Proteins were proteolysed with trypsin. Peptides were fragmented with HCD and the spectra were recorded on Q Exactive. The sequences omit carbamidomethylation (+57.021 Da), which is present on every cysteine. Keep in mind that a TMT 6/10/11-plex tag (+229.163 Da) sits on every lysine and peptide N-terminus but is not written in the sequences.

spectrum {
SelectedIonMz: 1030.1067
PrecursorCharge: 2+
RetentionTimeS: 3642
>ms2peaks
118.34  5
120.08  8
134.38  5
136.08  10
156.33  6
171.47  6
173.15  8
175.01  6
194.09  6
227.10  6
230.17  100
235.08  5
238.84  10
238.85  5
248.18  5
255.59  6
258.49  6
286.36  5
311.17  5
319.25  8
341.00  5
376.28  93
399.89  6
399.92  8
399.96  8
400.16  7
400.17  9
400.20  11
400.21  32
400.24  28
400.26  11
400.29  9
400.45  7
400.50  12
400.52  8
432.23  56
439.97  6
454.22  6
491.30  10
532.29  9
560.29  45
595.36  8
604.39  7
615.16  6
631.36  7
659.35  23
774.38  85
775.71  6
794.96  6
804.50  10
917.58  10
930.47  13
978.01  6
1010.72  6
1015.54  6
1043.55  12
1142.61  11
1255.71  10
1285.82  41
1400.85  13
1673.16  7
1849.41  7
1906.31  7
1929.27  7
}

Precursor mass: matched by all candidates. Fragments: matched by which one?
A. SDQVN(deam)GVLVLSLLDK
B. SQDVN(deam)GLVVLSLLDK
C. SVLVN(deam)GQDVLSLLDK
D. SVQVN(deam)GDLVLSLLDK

A
b and y ions with a match: 15 for A, 13 for B, 8 for C and 9 for D.

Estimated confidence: very high
Annotation:
376.28  y1
491.30  y2
604.39  y3
804.50  y5
917.58  y6
1285.82  y10
1400.85  y11
432.23  b2
560.29  b3
659.35  b4
774.38  b5
930.47  b7
1043.55  b8
1142.61  b9
1255.71  b10
532.29  a3
631.36  a4
230.17  cleaved tag